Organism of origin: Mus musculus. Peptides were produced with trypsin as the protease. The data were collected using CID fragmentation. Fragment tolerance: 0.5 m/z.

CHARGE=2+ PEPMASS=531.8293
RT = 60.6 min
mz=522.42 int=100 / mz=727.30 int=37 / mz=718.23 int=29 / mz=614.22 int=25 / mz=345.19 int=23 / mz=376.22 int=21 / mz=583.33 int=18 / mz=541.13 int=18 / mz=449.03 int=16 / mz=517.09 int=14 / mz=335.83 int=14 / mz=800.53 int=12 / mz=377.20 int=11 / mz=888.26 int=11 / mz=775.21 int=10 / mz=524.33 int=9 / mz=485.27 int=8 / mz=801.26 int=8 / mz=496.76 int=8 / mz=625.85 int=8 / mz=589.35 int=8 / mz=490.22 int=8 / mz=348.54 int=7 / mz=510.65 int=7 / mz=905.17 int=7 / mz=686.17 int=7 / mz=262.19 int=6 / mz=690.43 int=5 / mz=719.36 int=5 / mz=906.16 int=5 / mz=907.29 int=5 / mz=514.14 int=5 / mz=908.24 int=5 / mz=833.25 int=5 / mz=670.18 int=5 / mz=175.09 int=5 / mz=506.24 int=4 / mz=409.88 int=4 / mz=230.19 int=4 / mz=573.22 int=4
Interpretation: (tmt)-FIVEGLR (confidence 0.98)
Modified residues: a TMT 6/10/11-plex tag on the N-terminus
Calculated monoisotopic mass: 1061.6436 Da
Intensity explained: 42%
Bonds covered: 6 of 6
Source protein: STE20-related kinase adapter protein alpha (Strada, Q3UUJ4)
Organism: Mus musculus
Residues the ladder does not order: none
Fragment matches: 175.09 y1+, 345.19 y3+, 490.22 b2+, 522.42 precursor-H2O++, 573.22 y5+, 589.35 b3+, 686.17 y6+, 690.43 a4+, 718.23 b4+, 719.36 b4+ isotope, 775.21 b5+, 888.26 b6+